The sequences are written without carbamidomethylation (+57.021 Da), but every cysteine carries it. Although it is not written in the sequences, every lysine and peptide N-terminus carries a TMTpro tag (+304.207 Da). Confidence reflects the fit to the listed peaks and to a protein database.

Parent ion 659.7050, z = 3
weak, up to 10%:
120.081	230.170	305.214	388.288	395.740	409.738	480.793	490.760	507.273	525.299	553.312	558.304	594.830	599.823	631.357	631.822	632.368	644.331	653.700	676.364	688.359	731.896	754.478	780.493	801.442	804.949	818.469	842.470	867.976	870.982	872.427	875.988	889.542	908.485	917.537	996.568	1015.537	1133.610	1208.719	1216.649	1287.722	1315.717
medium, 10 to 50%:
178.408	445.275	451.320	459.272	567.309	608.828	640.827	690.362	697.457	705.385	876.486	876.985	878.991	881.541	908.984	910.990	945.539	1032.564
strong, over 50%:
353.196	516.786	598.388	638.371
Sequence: REDIVDTM(+15.99)VFK - high, 99%
Modified residues: oxidation on M8
Theoretical neutral mass: 1976.0898 Da
Error: +1.7 ppm
Bond coverage: 8 of 10
Species: Homo sapiens
Neutral mass: 1976.093 Da
Peak annotations:
ion	m/z
y1+	451.320
y2+	598.388
y3+	697.457
y5+	945.539
b3+	705.385
b3++	353.196
b4+	818.469
b4++	409.738
b5+	917.537
b5++	459.272
b6+	1032.564
b6++	516.786
b7+	1133.610
b7++	567.309
b8++	640.827
b9++	690.362
y4-CH4SO+	780.493
y5-CH4SO+	881.541
y6-CH4SO+	996.568
y8-CH4SO+	1208.719
b3-NH3+	688.359
b4-NH3+	801.442
b6-NH3+	1015.537
b7-H2O++	558.304
b8-CH4SO+	1216.649
b8-H2O++	631.822
b9-CH4SO+	1315.717
a5+	889.542
precursor-CH4SO+++	638.371
precursor-H2O+++	653.700
imm. F	120.081
cleaved tag	305.214

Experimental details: The sample material stems from Homo sapiens. The digestion used trypsin. Instrument used: Orbitrap Fusion Lumos. Fragmentation used: HCD.